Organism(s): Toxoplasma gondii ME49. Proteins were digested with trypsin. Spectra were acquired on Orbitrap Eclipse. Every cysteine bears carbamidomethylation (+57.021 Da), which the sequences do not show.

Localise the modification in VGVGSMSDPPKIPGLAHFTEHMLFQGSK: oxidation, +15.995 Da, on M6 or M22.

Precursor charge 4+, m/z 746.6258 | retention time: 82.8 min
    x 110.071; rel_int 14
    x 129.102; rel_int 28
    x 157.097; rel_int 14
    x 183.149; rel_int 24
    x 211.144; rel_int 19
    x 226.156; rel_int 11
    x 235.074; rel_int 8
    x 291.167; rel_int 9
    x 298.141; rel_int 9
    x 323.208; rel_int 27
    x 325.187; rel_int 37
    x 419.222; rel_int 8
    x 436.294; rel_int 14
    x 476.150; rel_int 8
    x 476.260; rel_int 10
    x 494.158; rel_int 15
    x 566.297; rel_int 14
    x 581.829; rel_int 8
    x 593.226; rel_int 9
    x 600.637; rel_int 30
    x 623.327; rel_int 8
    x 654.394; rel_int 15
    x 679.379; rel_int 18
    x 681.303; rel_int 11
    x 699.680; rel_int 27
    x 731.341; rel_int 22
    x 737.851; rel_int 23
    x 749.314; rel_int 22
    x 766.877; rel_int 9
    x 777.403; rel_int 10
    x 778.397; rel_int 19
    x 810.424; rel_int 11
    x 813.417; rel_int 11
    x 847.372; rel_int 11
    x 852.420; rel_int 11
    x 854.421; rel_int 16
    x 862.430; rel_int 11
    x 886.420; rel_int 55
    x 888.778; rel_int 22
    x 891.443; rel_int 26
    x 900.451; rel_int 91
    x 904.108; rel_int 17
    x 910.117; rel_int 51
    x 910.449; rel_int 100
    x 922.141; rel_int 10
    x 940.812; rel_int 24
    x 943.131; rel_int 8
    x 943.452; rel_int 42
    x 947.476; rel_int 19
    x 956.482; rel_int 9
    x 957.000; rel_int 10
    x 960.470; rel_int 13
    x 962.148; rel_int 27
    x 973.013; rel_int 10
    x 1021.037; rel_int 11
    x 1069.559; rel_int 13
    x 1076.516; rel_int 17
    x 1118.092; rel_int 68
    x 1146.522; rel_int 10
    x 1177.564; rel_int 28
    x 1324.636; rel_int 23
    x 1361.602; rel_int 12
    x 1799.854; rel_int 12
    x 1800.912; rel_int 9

M6 is the site: VGVGSM[Oxidation]SDPPKIPGLAHFTEHMLFQGSK. Putting the modification on M6 matches y16+++ at 600.637, y16++ at 900.451 and y20++ at 1118.092; putting it on M22 does not.

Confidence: high
Ion assignments: 291.17 is y3+; 419.22 is y4+; 566.30 is y5+; 679.38 is y6+; 810.42 is y7+; 947.48 is y8+; 1076.52 is y9+; 1177.56 is y10+; 1324.64 is y11+; 731.34 is y12++; 766.88 is y13++; 1799.85 is y16+; 900.45 is y16++; 600.64 is y16+++; 957.00 is y17++; 1021.04 is y18++; 1069.56 is y19++; 1118.09 is y20++; 910.12 is y25+++; 943.13 is y26+++; 962.15 is y27+++; 157.10 is b2+; 749.31 is b8+; 891.44 is y16-H2O++; 129.10 is a2+; 183.15 is internal-IP-CO; 211.14 is internal-IP; 226.16 is internal-PK; 235.07 is internal-SM[Oxidation]; 323.21 is internal-PPK; 436.29 is internal-PPKI; 476.26 is internal-PGLAH; 623.33 is internal-PGLAHF; 110.07 is imm(H); 910.45 is y25+++ M+1